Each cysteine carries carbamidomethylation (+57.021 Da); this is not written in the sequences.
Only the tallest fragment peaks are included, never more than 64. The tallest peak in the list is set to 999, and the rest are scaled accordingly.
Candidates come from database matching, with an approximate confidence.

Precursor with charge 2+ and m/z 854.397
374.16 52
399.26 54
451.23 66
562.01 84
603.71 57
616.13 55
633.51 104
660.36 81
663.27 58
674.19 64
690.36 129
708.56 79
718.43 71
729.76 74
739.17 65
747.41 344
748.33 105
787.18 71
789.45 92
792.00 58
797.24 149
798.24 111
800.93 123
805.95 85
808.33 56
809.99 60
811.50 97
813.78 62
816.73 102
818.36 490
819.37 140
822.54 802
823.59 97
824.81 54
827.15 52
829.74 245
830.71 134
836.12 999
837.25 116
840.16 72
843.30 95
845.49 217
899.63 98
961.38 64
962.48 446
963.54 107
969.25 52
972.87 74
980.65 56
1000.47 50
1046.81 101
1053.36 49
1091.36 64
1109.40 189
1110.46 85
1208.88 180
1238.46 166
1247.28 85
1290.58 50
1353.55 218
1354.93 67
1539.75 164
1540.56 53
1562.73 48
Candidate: APSVDEM(+15.99)GSAGGATSNLK
Certainty: 0.99
Competing matches: none
Modified residues: oxidation on M7; Chemical formula: C68H114N20O29S; Backbone bonds with an ion: 12 of 17; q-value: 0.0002; Protein's organism: Ceratopteris richardii; Neutral mass: 1706.779 Da
Peak annotations: y_3 374.16; y_5 562.01; y_6 633.51; y_7 690.36; y_8 747.41; y_8 13C 748.33; y_9 818.36; y_9 13C 819.37; precursor-H2O++ 845.49; b_10 961.38; y_11 962.48; y_11 13C 963.54; b_11-H2O 1000.47; y_12-H2O 1091.36; y_12 1109.40; y_12 13C 1110.46; y_13 1238.46; b_14 1247.28; y_14 1353.55; y_16 1539.75; y_16 13C 1540.56

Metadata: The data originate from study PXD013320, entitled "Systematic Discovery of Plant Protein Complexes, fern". The sample was taken from Ceratopteris richardii. Sample conditions: run type: fraction series; material: frond extract; extract: native extract, size exclusion chromatography. Peptides were generated by digestion with trypsin. Spectra were acquired on Orbitrap Fusion. Fragment m/z values are accurate only to about 0.5.